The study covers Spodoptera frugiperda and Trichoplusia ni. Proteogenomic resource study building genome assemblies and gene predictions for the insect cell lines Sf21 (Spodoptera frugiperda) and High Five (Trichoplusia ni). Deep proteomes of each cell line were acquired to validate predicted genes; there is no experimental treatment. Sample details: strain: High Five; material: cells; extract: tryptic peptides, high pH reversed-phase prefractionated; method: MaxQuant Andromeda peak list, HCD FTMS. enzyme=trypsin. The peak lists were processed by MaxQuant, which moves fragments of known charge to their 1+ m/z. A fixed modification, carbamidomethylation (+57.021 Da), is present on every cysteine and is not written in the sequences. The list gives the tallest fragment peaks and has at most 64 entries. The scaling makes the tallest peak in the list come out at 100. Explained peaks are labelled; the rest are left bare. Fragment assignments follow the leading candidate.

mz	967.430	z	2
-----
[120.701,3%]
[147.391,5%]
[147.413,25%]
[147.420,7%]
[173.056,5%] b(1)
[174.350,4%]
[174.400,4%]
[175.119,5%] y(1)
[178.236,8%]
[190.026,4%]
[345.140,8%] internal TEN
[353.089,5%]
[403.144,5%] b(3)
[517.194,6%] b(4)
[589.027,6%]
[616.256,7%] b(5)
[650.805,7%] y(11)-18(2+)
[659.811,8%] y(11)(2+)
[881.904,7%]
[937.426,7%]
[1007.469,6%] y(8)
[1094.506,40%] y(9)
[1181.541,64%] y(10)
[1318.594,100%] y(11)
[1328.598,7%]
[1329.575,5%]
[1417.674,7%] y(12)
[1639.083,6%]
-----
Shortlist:
1. (carb)-ETENVHSSEEIENAFR	85%
Molecular formula: C79H120N24O33 | Theoretical neutral mass: 1932.8450 Da | Neutral mass: 1932.845 Da | Stretches of unproven order: T2-E3, E9-F15